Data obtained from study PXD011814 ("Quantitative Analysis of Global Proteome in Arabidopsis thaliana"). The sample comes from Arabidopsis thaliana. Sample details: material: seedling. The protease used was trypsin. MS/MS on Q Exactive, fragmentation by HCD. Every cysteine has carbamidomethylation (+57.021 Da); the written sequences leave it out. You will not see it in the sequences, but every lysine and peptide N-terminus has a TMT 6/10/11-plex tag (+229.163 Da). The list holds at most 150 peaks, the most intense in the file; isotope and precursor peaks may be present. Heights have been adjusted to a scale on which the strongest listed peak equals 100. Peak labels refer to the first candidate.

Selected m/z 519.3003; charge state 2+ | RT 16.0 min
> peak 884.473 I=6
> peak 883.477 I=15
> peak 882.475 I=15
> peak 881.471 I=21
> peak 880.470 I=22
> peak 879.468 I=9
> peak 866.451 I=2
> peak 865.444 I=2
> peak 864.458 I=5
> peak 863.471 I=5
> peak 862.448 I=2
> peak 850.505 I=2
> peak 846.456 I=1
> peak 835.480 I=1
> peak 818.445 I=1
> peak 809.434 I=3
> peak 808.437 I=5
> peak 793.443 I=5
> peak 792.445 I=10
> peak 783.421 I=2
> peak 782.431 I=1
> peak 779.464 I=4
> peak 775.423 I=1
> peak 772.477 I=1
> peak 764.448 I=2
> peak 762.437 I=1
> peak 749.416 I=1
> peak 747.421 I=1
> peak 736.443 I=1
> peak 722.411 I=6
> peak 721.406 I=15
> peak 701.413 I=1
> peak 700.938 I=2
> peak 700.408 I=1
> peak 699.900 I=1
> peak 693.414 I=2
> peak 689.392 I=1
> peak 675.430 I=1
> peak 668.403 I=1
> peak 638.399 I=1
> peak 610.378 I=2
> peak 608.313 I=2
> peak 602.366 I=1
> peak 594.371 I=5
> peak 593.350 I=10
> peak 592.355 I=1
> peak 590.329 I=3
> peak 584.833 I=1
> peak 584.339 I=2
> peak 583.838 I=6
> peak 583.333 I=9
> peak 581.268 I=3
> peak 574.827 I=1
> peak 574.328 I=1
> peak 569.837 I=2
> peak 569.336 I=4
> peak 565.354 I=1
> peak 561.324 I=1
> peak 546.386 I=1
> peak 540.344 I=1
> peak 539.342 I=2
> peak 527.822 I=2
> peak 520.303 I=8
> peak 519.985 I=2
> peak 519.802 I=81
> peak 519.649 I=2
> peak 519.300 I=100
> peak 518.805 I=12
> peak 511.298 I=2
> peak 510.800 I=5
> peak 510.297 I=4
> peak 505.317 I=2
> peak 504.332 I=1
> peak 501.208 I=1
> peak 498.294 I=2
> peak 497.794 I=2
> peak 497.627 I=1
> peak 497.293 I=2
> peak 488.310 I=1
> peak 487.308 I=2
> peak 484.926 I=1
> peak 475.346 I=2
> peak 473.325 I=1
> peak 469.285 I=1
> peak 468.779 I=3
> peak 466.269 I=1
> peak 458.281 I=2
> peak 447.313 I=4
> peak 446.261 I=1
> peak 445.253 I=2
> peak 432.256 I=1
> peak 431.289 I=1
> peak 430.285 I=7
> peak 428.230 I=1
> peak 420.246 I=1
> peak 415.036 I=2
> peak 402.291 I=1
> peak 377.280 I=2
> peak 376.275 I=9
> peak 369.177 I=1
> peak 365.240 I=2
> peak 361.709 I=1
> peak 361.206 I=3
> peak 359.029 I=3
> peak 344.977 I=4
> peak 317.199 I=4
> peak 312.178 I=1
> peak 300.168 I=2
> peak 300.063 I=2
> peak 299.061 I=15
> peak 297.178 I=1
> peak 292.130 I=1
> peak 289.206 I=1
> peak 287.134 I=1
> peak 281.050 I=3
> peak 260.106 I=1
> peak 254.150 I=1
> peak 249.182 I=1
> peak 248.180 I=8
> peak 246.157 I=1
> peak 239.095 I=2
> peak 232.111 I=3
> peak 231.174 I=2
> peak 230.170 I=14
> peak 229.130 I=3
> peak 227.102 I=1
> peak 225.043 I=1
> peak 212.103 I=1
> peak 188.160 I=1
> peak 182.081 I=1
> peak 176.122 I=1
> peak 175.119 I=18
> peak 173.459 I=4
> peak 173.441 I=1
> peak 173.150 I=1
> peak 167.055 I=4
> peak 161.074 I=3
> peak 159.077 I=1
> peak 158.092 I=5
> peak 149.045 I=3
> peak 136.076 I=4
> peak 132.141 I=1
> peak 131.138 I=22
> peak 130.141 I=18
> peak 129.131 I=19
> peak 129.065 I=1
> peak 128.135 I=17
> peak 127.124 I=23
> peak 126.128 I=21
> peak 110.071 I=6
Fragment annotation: 175.119 is y(1) +R | 246.157 is y(2) +A | 445.253 is y(4) +QA | 608.313 is y(5) +Y | 361.206 is y(6)²⁺ +L | 317.199 is b(1) +S | 430.285 is b(2) +L | 593.350 is b(3) +Y | 721.406 is b(4) +Q | 792.445 is b(5) +A | 863.471 is b(6) +A | 158.092 is y(1)-NH3 | 229.130 is y(2)-NH3 | 300.168 is y(3)-NH3 | 428.230 is y(4)-NH3 | 775.423 is b(5)-NH3 | 846.456 is b(6)-NH3 | 289.206 is a(1) | 402.291 is a(2) | 565.354 is a(3) | 693.414 is a(4) | 764.448 is a(5) | 510.297 is precursor-H2O²⁺ | 519.300 is precursor²⁺ | 136.076 is imm(Y) | 230.170 is whole tag | 126.128 is reporter ion | 127.124 is reporter ion | 128.135 is reporter ion | 129.131 is reporter ion | 130.141 is reporter ion | 131.138 is reporter ion | 132.141 is reporter ion+i | 176.122 is y(1)+i | 231.174 is whole tag+i | 361.709 is y(6)²⁺+i | 431.289 is b(2)+i | 446.261 is y(4)+i | 519.802 is precursor²⁺+i | 520.303 is precursor²⁺+2i | 722.411 is b(4)+i | 793.443 is b(5)+i
Top hit: SLYQAAR 98%
PTMs: only the fixed ones; Formula: C43[13C]4H77N12[15N]O13; Monoisotopic mass: 1036.5868 Da; Mass error: -0.8 ppm; Intensity explained: 58%; Bonds covered: 6 of 6; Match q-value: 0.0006; Observed mass: 1036.586 Da; Residues whose order the peaks leave open: none